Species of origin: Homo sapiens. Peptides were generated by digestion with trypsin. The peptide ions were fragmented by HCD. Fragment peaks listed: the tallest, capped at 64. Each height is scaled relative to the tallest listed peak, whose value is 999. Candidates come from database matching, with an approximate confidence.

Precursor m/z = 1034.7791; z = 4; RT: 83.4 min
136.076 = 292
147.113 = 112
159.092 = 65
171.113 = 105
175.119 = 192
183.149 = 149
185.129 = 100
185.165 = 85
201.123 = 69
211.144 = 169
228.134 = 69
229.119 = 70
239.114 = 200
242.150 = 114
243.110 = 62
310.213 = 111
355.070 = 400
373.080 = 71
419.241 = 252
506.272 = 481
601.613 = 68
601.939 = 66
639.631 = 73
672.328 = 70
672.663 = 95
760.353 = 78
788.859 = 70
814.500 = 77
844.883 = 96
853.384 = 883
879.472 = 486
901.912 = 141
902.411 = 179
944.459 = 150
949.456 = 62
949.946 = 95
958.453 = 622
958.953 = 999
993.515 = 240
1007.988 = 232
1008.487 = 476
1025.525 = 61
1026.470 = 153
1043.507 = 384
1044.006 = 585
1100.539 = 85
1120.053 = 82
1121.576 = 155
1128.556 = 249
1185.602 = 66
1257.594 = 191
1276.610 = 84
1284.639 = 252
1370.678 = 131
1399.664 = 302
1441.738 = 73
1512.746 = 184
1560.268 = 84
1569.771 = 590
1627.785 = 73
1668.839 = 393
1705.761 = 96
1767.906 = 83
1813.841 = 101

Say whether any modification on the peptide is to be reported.
No, none.

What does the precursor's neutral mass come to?
Neutral mass = 4 × (m/z − 1.00728) = 4135.087 Da.

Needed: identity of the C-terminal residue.
R, arginine.

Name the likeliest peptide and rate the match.
1. HTYGGSFLYHLNEGEPLVALGLVVGLDYQNPYLSPFR - 0.99

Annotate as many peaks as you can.
136.08 Y immonium, 171.11 internal VA, 175.12 y1, 183.15 internal PL-CO, 185.13 internal AL, 201.12 internal LS, 211.14 internal PL, 228.13 internal LN, 229.12 internal LD, 239.11 b2, 242.15 internal ALG, 243.11 internal QN, 310.21 internal PLV, 419.24 y3, 506.27 y4, 601.61 b16³⁺, 672.33 b18³⁺, 672.66 b18³⁺+i, 760.35 b13²⁺, 788.86 b14²⁺, 853.38 b15²⁺, 879.47 y7, 901.91 b16²⁺, 902.41 b16²⁺+i, 949.46 b17-H2O²⁺, 949.95 b17-NH3²⁺, 958.45 b17²⁺, 958.95 b17²⁺+i, 993.52 y8, 1007.99 b18²⁺, 1008.49 b18²⁺+i, 1026.47 b9, 1043.51 b19²⁺, 1044.01 b19²⁺+i, 1120.05 b21-NH3²⁺, 1121.58 y9, 1128.56 b21²⁺, 1276.61 b11, 1284.64 y10, 1399.66 y11, 1512.75 y12, 1569.77 y13, 1668.84 y14, 1705.76 b15, 1767.91 y15

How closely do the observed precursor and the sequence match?
m/z (calc) = 1034.7784; error = +0.7 ppm.